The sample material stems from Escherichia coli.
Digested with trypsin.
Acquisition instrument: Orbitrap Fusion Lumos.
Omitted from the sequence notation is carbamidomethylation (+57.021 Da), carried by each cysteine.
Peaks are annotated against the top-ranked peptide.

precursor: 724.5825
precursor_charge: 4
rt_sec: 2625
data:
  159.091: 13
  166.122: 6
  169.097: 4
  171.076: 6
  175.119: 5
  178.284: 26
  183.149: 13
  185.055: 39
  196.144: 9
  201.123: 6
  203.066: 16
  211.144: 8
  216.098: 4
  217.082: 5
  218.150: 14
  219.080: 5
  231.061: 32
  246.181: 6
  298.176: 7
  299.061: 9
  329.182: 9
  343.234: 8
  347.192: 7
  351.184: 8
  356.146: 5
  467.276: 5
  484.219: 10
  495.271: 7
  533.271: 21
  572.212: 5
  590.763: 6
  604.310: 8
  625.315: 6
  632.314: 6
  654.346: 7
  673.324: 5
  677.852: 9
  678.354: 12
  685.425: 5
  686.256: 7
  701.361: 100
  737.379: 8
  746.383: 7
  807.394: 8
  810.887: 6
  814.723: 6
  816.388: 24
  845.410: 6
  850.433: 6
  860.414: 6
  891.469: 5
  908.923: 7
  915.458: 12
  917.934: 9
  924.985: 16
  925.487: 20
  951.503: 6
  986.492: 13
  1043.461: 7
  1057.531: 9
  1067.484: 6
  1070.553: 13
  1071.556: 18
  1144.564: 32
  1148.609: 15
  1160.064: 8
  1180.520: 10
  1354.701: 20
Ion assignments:
218.150  y_2
347.192  y_3
533.271  y_4
604.310  y_5
701.361  y_6
351.184  y_6 2+
816.388  y_7
915.458  y_8
986.492  y_9
1057.531  y_10
1144.564  y_11
1354.701  y_13
677.852  y_13 2+
746.383  y_14 2+
924.985  y_17 2+
1160.064  y_21 2+
807.394  y_22 3+
845.410  y_23 3+
231.061  b_2
201.123  y_2-NH3
329.182  y_3-H2O
737.379  y_14-H2O 2+
203.066  a_2
169.097  PA internal
183.149  PL-CO internal
211.144  PL internal
216.098  NT internal
298.176  PLS internal
484.219  PAWE internal
495.271  HPFI internal
159.091  imm W
678.354  y_13 2+ iso1
925.487  y_17 2+ iso1
Proposed peptide: DDMNTSDMHPFIHPLSAAVDPAWEAK
Confidence: high
Modified residues: none; Theoretical neutral mass: 2894.3004 Da; Explained intensity: 62%; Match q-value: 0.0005; Measured neutral mass: 2894.301 Da; Stretches of unproven order: S6-H9, P10-I12, P14-L15, A25-K26